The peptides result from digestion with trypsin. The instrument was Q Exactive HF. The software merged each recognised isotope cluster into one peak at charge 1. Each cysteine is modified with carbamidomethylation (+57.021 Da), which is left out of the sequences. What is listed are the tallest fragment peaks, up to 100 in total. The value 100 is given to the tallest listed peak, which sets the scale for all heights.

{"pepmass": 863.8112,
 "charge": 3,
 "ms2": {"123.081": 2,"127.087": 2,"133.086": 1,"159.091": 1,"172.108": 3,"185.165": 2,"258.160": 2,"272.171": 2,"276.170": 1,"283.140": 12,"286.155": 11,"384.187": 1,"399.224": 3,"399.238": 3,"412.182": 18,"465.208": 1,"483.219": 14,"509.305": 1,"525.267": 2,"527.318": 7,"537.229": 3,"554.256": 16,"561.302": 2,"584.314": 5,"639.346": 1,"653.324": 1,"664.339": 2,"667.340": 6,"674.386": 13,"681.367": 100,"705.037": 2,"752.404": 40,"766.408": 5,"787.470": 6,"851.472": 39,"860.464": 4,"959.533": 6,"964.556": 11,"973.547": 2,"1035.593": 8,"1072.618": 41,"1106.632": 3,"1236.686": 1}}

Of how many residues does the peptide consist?
Its length is 24 residues.

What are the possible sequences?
{"VWIFKGEVIPGQEAAIVAPPSQPR": "99%"}

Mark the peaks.
- 272.171: y2
- 584.314: y5
- 681.367: y6
- 752.404: y7
- 851.472: y8
- 964.556: y9
- 1035.593: y10
- 1106.632: y11
- 286.155: b2
- 399.238: b3
- 860.464: b7
- 959.533: b8
- 1072.618: b9
- 664.339: y6-NH3
- 258.160: a2
- 276.170: internal FK
- 283.140: internal PGQ
- 399.224: internal GEVI
- 412.182: internal PGQE
- 483.219: internal PGQEA
- 554.256: internal PGQEAA
- 159.091: W immonium

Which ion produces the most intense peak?
The peak at m/z 681.367 is y6: the last 6 residues (PPSQPR), charge 1+.

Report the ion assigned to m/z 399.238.
Ion: b3. m/z: 399.238. Corresponds to the first 3 residues (VWI), charge 1+.